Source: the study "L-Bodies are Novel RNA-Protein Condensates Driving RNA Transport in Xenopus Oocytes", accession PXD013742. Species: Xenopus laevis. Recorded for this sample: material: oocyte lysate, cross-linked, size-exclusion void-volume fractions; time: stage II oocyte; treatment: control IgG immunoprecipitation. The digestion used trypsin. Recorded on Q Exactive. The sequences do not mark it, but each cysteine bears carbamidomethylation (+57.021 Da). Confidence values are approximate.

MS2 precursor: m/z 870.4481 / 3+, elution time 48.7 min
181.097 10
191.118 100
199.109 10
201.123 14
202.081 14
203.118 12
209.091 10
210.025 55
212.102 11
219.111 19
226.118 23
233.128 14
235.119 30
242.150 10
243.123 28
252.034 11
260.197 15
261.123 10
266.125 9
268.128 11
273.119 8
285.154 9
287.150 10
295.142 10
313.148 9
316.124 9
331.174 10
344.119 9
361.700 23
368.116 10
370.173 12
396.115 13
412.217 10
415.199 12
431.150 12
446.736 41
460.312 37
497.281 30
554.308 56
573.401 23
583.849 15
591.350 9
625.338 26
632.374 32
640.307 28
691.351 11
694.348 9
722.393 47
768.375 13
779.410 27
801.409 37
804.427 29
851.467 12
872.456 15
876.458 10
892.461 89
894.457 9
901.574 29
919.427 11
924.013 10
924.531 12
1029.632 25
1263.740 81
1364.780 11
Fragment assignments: 260.197 y2 +IK, 460.312 y4 +SL, 573.401 y5 +L, 901.574 y8 +SQI, 1029.632 y9 +Q, 583.849 y10^2 +H, 1263.740 y11 +P, 632.374 y11^2, 1364.780 y12 +T, 924.013 y17^2, 219.111 b2 +AF, 191.118 a2, 202.081 int. SGG, 273.119 int. TNG, 285.154 int. NGL, 295.142 int. NPT-18, 313.148 int. NPT, 316.124 int. SGGN, 344.119 int. NDN, 370.173 int. PTNG, 691.351 int. PHQSQI
Suggested sequence: AFSGGNDNPTNGLTPHQSQILSLIK
ID confidence: 90%
Could also be: none found
PTMs: none; Formula: C113H181N33O38; Calculated monoisotopic mass: 2608.3245 Da; Precursor mass error: -0.8 ppm; Backbone bonds with an ion: 10 of 24; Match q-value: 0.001; Protein's organism: Xenopus laevis; Observed mass: 2608.322 Da; Residues the ladder does not order: A1-F2, S3-N8, P9-L13, S18-I20, S22-L23, I24-K25